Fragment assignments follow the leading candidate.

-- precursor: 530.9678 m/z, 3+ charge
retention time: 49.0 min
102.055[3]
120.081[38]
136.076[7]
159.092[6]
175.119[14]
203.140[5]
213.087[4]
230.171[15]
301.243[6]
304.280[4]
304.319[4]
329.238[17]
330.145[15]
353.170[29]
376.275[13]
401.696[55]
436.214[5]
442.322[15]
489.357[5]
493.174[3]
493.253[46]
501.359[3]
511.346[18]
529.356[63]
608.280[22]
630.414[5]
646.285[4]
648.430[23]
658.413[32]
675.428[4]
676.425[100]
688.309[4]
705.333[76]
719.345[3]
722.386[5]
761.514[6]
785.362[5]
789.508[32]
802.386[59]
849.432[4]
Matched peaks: {"imm(F)": 120.081, "y(1)+": 175.119, "internal PD": 213.087, "tag ion": 230.171, "a(1)+": 301.243, "b(1)+": 329.238, "y(6)++": 353.170, "y(7)++": 401.696, "b(2)+": 442.322, "y(4)+": 493.253, "a(3)+": 501.359, "b(3)-H2O+": 511.346, "b(3)+": 529.356, "y(5)+": 608.280, "a(4)+": 648.430, "b(4)-H2O+": 658.413, "b(4)+": 676.425, "y(6)-NH3+": 688.309, "y(6)+": 705.333, "a(5)+": 761.514, "y(7)-NH3+": 785.362, "b(5)+": 789.508, "y(7)+": 802.386}
Ranking: {"[TMT6plex]-VLSFIPPDGNFR": 0.99}
Calculated monoisotopic mass: 1589.8769 Da
Precursor mass error: +3.0 ppm
Intensity explained: 88%
Bond coverage: 9 of 11
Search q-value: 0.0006
Precursor neutral mass: 1589.882 Da
Order not shown by the fragments: G9-F11

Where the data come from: Species sampled: Rattus norvegicus. Conditions of this sample: material: adenohypophysis; multiplexed conditions: negative control and GnRH (gonadorelin) treated. Digestion enzyme: trypsin. These are HCD spectra acquired on Q Exactive HF.